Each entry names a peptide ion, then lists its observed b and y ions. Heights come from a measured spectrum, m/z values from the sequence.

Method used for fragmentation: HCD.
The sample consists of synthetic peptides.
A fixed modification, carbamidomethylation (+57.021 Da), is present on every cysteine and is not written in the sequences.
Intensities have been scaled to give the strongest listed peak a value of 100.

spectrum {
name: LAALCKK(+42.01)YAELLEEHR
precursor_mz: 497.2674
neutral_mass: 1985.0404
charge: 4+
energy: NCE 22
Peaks
185.13=19 b2
256.17=3 b3
441.22=3 y3
498.76=3 y8++
539.94=10 y12+++
570.26=8 y4
577.63=16 y13+++
580.29=2 y9++
595.82=4 b10++
601.31=100 y14+++
624.99=56 y15+++
652.36=2 b11++
683.35=5 y5
729.39=2 y11++
796.43=1 y6
809.41=3 y12++
}

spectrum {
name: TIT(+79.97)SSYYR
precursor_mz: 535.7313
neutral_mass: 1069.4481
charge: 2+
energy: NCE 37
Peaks
175.12=41 y1
215.14=25 b2
338.18=14 y2
501.25=19 y3
588.28=50 y4
675.31=100 y5
}

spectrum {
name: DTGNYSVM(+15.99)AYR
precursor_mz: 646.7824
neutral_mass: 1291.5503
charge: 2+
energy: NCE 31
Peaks
175.12=24 y1
217.08=42 b2
274.10=4 b3
328.17=1 y5++
338.18=20 y2
371.68=2 y6++
388.15=24 b4
409.22=35 y3
453.21=12 y7++
551.21=17 b5
556.25=85 y4
655.32=50 y5
737.31=2 b7
742.36=100 y6
905.42=44 y7
1019.46=11 y8
1076.48=30 y9
}

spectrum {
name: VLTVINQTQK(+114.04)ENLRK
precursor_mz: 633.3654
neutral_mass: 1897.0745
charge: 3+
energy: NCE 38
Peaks
147.11=31 y1
213.16=77 b2
303.21=34 y2
314.21=32 b3
416.30=14 y3
530.34=44 y4
565.82=16 y8++
629.85=20 y9++
659.38=71 y5
686.87=57 y10++
743.41=64 y11++
792.94=12 y12++
843.47=21 y13++
901.52=69 y6
1029.58=53 y7
1130.63=100 y8
1258.69=38 y9
1372.73=66 y10
1485.81=15 y11
}

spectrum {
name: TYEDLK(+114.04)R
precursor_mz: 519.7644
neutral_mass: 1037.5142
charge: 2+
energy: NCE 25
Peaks
175.12=10 y1
265.12=34 b2
387.71=2 y5++
394.16=5 b3
417.26=5 y2
469.24=17 y6++
509.19=4 b4
530.34=10 y3
645.37=24 y4
774.41=100 y5
864.41=5 b6
937.47=4 y6
}

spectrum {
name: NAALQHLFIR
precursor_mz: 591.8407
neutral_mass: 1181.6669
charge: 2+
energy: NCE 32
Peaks
175.12=29 y1
186.09=78 b2
257.12=86 b3
288.20=12 y2
343.21=15 y5++
370.21=16 b4
407.24=6 y6++
435.27=36 y3
463.78=20 y7++
498.27=3 b5
499.30=44 y8++
504.78=2 b9++
534.82=23 y9++
548.36=43 y4
635.33=9 b6
685.41=100 y5
748.41=7 b7
813.47=97 y6
895.48=5 b8
926.56=71 y7
997.59=55 y8
1008.56=3 b9
1068.63=3 y9
}

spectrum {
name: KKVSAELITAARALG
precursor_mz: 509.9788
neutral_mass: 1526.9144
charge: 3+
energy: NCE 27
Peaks
129.10=3 b2++
257.20=1 b2
279.67=2 y6++
322.19=3 b6++
330.20=14 y7++
356.27=1 b3
378.73=26 b7++
386.74=4 y8++
416.26=4 y4
435.28=19 b8++
443.30=1 b4
485.80=8 b9++
487.30=27 y5
514.33=2 b5
521.32=3 b10++
558.34=41 y6
634.89=2 b12++
643.38=12 b6
659.38=100 y7
670.41=12 b13++
756.46=46 b7
772.47=13 y8
869.55=11 b8
885.55=1 y9
}

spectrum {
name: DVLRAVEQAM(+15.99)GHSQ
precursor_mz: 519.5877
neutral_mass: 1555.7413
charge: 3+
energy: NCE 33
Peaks
147.08=78 y1
215.10=55 b2
234.11=23 y2
242.65=8 b4++
278.17=17 b5++
288.12=11 y5++
323.63=24 y6++
327.70=7 b6++
328.19=4 b3
371.17=23 y3
387.66=3 y7++
392.22=14 b7++
428.19=49 y4
456.25=15 b8++
484.29=21 b4
491.77=7 b9++
555.32=58 b5
575.22=63 y5
615.29=12 y11++
646.26=83 y6
662.33=3 b12++
671.83=79 y12++
774.32=10 y7
783.44=100 b7
903.36=8 y8
911.49=24 b8
982.53=6 b9
}

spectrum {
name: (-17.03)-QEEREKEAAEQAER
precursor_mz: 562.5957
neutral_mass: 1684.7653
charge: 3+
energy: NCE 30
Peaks
175.12=29 y1
241.08=9 b2
252.13=4 y4++
304.16=14 y2
316.65=4 y5++
352.17=3 y6++
370.12=3 b3
375.20=50 y3
387.69=4 y7++
392.19=4 b6++
456.71=71 b7++
492.23=75 b8++
503.26=79 y4
516.26=8 y9++
526.23=15 b4
527.74=26 b9++
592.26=23 b10++
632.30=100 y5
655.27=38 b5
656.29=20 b11++
658.83=4 y11++
691.81=5 b12++
703.34=85 y6
756.33=12 b13++
774.37=73 y7
783.36=37 b6
903.42=24 y8
912.41=18 b7
983.44=8 b8
1054.48=7 b9
1183.52=3 b10
}

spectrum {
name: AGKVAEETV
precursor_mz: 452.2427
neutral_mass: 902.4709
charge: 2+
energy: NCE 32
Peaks
118.09=100 y1
129.07=9 b2
219.13=80 y2
257.16=26 b3
278.66=4 b6++
343.18=5 b7++
356.23=43 b4
393.70=4 b8++
427.27=29 b5
556.31=49 b6
685.35=62 b7
775.42=5 y7
786.40=28 b8
832.44=4 y8
}